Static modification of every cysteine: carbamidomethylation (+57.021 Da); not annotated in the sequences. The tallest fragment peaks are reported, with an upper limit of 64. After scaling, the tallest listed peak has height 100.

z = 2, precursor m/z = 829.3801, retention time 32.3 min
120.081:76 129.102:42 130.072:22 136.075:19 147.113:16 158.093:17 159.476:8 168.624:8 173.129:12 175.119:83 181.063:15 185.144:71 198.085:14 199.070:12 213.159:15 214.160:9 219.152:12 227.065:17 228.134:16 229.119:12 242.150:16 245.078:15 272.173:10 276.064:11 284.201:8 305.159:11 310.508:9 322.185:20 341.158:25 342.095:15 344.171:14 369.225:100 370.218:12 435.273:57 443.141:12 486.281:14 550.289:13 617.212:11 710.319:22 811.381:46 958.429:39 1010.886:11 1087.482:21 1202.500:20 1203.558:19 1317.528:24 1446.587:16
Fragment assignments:
175.119 y1
322.185 y2
435.273 y3
550.289 y4
710.319 y5
811.381 y6
958.429 y7
1087.482 y8
1202.500 y9
1317.528 y10
213.159 b2
158.093 y1-NH3
305.159 y2-NH3
242.150 int. LQ
276.064 int. CD
120.081 Imm-F
Candidates, best first:
  VLQDDEFTCDLFR [99%]
PTMs: only the fixed ones
Theoretical neutral mass: 1656.7454 Da
Precursor error: +0.2 ppm
Explained intensity: 45%
Protein match: Ryanodine receptor 2 (Ryr2, E9Q401)
Organism: Mus musculus
Observed mass: 1656.746 Da
Residues whose order the peaks leave open: V1-L2

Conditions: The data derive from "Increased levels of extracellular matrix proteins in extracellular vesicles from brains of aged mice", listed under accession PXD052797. Organism of origin: Mus musculus. Experimental condition: strain: C57BL/6J; material: brain extracellular vesicles. The digesting enzyme was trypsin. Instrument = Q Exactive HF.